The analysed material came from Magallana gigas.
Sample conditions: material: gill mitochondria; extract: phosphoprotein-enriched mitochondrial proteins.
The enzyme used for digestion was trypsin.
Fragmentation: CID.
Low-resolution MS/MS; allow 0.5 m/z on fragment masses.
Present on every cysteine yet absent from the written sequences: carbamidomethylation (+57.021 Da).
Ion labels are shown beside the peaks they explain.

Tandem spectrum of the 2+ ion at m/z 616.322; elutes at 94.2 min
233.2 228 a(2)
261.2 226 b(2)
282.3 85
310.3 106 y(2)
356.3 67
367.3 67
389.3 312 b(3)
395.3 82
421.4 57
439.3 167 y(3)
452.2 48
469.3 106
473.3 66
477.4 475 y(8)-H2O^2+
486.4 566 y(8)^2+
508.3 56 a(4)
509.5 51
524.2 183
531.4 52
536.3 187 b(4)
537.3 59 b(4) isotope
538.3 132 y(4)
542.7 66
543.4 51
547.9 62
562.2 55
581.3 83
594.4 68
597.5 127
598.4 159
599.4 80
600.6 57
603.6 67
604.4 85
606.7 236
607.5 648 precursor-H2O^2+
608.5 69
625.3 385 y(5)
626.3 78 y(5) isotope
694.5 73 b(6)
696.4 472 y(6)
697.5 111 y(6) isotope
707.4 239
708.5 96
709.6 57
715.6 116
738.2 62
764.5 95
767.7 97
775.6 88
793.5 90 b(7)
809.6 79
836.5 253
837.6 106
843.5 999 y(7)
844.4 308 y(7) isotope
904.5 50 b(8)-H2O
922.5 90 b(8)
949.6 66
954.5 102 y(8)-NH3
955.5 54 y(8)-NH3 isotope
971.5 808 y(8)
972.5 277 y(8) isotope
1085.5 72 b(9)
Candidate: FLQFASVEYK (0.99)
Modified residues: none
Theoretical neutral mass: 1230.6285 Da
Backbone bonds with an ion: 8 of 9
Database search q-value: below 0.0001
Neutral mass: 1230.629 Da
Order not fixed by the main ion series: F1-L2